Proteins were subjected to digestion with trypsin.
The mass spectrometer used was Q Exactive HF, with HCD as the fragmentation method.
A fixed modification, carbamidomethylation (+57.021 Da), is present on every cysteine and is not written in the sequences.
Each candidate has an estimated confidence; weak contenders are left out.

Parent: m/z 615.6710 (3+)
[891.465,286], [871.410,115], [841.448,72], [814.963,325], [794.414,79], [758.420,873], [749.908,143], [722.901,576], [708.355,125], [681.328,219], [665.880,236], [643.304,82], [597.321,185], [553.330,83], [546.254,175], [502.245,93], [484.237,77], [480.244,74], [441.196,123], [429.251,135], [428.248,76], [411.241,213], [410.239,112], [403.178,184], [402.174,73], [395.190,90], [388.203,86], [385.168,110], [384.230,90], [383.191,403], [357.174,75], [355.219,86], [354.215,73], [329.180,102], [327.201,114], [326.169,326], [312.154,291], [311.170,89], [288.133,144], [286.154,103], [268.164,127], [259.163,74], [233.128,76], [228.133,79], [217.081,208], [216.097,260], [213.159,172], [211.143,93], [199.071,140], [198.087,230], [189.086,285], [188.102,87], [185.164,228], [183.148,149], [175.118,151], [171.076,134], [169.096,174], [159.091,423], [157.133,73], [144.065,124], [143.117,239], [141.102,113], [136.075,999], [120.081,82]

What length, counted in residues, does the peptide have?
It contains 17 residues.

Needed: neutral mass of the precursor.
The calculation (m/z − 1.00728) × 3 returns 1843.991 Da.

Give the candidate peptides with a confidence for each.
DTLANGLRIPLGGTYQR (99%)

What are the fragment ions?
y1+ +R: 175.118
y6+: 681.328
y7+ +L: 794.414
y8+ +P: 891.465
y12++: 665.880
y13++ +N: 722.901
y14++ +A: 758.420
y15++ +L: 814.963
b2+ +DT: 217.081
b8+: 841.448
y14-NH3++: 749.908
b2-H2O+: 199.071
b3-H2O+: 312.154
b4-H2O+: 383.191
a2+: 189.086
int IP-CO: 183.148
int GGT-H2O: 198.087
int IP: 211.143
int GGT: 216.097
int LGG: 228.133
int PLG: 268.164
int LGGT: 329.180
imm(Y): 136.075